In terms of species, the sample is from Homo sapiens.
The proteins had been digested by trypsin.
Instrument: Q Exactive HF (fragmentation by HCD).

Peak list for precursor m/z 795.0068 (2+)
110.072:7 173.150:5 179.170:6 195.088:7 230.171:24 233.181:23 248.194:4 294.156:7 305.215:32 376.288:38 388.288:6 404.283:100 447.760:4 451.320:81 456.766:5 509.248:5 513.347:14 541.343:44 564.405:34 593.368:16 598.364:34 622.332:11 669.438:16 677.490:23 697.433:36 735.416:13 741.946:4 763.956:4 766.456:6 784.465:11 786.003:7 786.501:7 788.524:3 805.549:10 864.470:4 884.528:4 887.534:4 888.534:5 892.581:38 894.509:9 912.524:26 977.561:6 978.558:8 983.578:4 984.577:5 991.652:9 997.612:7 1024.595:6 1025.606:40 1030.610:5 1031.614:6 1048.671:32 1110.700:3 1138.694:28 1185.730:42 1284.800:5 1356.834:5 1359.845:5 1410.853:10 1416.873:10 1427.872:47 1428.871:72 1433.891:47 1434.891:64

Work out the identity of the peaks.
451.320 [y1], 564.405 [y2], 677.490 [y3], 805.549 [y4], 892.581 [y5], 991.652 [y6], 1048.671 [y7], 1185.730 [y8], 593.368 [y8++], 404.283 [b1], 541.343 [b2], 598.364 [b3], 697.433 [b4], 784.465 [b5], 912.524 [b6], 456.766 [b6++], 1025.606 [b7], 1138.694 [b8], 788.524 [y4-NH3], 766.456 [b5-H2O], 894.509 [b6-H2O], 447.760 [b6-H2O++], 376.288 [a1], 513.347 [a2], 669.438 [a4], 884.528 [a6], 997.612 [a7], 1110.700 [a8], 786.003 [parent-H2O++], 786.501 [parent-NH3++], 195.088 [internal-HG], 294.156 [internal-HGV], 110.072 [Imm-H], 305.215 [tag ion]

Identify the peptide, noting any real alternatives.
(+304.21)-VHGVSQLIK(+304.21)
P(correct): 0.99

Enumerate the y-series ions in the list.
y1, y2, y3, y4, y5, y6, y7 and y8.

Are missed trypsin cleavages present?
The peptide contains none.

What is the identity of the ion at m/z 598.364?
m/z 598.364 is labelled b3, which refers to the first 3 residues (VHG), charge 1+.